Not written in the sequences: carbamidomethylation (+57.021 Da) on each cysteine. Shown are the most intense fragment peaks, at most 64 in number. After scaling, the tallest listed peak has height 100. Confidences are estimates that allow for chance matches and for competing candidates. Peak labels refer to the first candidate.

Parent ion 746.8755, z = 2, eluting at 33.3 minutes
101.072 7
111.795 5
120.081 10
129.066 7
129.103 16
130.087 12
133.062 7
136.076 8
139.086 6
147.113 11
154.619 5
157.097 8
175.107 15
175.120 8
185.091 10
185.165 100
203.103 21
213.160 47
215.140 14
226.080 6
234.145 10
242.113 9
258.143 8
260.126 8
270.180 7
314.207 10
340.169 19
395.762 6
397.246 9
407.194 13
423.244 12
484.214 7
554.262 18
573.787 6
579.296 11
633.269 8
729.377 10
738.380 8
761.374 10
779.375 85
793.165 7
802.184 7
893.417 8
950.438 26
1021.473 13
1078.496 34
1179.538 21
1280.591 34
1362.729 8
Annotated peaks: a2+ = 185.165 | y7+ = 779.375 | b2+ = 213.160 | y13+ = 1280.591 | y11+ = 1078.496 | y9+ = 950.438 | y12+ = 1179.538 | int(TT) = 203.103 | y4+ = 554.262 | y1-H2O+ = 129.103 | int(TT-CO) = 175.107 | int(IT) = 215.140 | y10+ = 1021.473 | y3+ = 407.194 | y1-NH3+ = 130.087 | y1+ = 147.113 | b3+ = 314.207 | imm. F = 120.081 | int(TT-H2O) = 185.091 | int(TTG-H2O) = 242.113 | b4-H2O+ = 397.246 | y8+ = 893.417 | int(TTG) = 260.126 | int(PGAFME) = 633.269 | y2-H2O+ = 258.143 | int(GA) = 129.066 | int(GA-CO) = 101.072
Candidate: VITTGAGNPGAFMEK
ID confidence: 0.99
Alternative assignments: nothing close
Mods: none; Formula: C65H105N17O21S; Precursor error: -1.8 ppm; Backbone bonds with an ion: 10 of 14; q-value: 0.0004; Measured neutral mass: 1491.736 Da; Order taken from the database: V1-I2, P9-A11, M13-E14

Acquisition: The protease used was trypsin. Data were collected with HCD fragmentation on Q Exactive HF.